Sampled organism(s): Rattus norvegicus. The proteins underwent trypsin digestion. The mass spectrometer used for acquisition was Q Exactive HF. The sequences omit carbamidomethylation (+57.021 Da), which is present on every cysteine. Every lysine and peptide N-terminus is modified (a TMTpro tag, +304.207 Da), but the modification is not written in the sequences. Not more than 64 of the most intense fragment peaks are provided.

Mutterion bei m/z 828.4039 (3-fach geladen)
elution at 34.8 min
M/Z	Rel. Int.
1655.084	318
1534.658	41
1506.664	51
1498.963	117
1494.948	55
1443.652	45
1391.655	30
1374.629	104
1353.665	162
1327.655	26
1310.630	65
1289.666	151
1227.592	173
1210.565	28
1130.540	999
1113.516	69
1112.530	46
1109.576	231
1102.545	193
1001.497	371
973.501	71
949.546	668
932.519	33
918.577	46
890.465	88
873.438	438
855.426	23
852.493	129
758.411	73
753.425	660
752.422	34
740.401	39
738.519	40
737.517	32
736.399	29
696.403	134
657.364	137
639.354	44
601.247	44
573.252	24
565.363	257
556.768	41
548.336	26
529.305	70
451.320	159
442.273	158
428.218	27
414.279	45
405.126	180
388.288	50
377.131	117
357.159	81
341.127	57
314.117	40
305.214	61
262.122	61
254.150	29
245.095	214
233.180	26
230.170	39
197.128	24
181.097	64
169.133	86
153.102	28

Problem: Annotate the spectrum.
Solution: y1 +K at 451.320, y2 +N at 565.363, y3 +M at 696.403, y4 +G at 753.425, y5 +V at 852.493, y6 +P at 949.546, y7 +C at 1109.576, y9 +PM[Oxidation] at 1353.665, b1 +H at 442.273, b2 +S at 529.305, b3 +Q at 657.364, b4 +T at 758.411, b5 +D at 873.438, b6 +Q at 1001.497, b7 +E at 1130.540, b8 +P at 1227.592, b9 +M[Oxidation] at 1374.629, b10 +C at 1534.658, y2-NH3 at 548.336, y4-NH3 at 736.399, y6-NH3 at 932.519, y9-CH4SO at 1289.666, b3-H2O at 639.354, b4-H2O at 740.401, b5-H2O at 855.426, b5-H2O 2+ at 428.218, b7-H2O at 1112.530, b7-NH3 at 1113.516, b7-H2O 2+ at 556.768, b8-NH3 at 1210.565, b9-CH4SO at 1310.630, a1 at 414.279, a6 at 973.501, a7 at 1102.545, a10 at 1506.664, PV-CO internal at 169.133, PV internal at 197.128, PM[Oxidation] internal at 245.095, PVG internal at 254.150, CPV internal at 357.159, PM[Oxidation]C internal at 405.126, PM[Oxidation]CPV internal at 601.247, intact tag at 305.214

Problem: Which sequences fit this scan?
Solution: HSQTDQEPM[Oxidation]CPVGMNK
How sure: 99%
Alternative assignments: none

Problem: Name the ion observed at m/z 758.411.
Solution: m/z 758.411 = b4; the first 4 residues (HSQT), charge 1+.